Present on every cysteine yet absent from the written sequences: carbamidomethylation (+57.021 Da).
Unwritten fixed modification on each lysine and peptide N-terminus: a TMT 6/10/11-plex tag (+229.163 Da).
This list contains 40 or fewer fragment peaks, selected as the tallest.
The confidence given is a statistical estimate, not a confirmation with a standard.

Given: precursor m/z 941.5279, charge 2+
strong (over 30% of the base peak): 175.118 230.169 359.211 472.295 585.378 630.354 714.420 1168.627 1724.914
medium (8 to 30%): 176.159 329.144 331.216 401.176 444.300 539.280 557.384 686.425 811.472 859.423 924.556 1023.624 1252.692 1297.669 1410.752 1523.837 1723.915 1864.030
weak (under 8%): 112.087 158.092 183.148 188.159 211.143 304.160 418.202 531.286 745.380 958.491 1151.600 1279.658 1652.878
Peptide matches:
  ELLEPLVNDVLNER	99%
Calculated monoisotopic mass: 1881.0410 Da | Mass error: +0.1 ppm | Backbone bonds with an ion: 13 of 13 | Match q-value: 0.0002 | Precursor neutral mass: 1881.041 Da | Stretches of unproven order: none
Assigned peaks:
m/z 112.087: immonium R-NH3
m/z 158.092: y1-NH3+
m/z 175.118: y1+
m/z 183.148: int(PL-CO)
m/z 211.143: int(PL)
m/z 230.169: intact tag
m/z 304.160: y2+
m/z 329.144: int(VND)
m/z 331.216: a1+
m/z 359.211: b1+
m/z 401.176: y3-NH3+
m/z 418.202: y3+
m/z 444.300: a2+
m/z 472.295: b2+
m/z 531.286: y4+
m/z 539.280: int(PLVND)
m/z 557.384: a3+
m/z 585.378: b3+
m/z 630.354: y5+
m/z 686.425: a4+
m/z 714.420: b4+
m/z 745.380: y6+
m/z 811.472: b5+
m/z 859.423: y7+
m/z 924.556: b6+
m/z 958.491: y8+
m/z 1023.624: b7+
m/z 1151.600: y10-NH3+
m/z 1168.627: y10+
m/z 1252.692: b9+
m/z 1279.658: y11-H2O+
m/z 1297.669: y11+
m/z 1410.752: y12+
m/z 1523.837: y13+

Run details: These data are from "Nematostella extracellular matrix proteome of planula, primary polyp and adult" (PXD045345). The sample was taken from Nematostella vectensis. Sample details: material: decellularized mesoglea (extracellular matrix). Digestion: trypsin. Spectra were acquired on Q Exactive.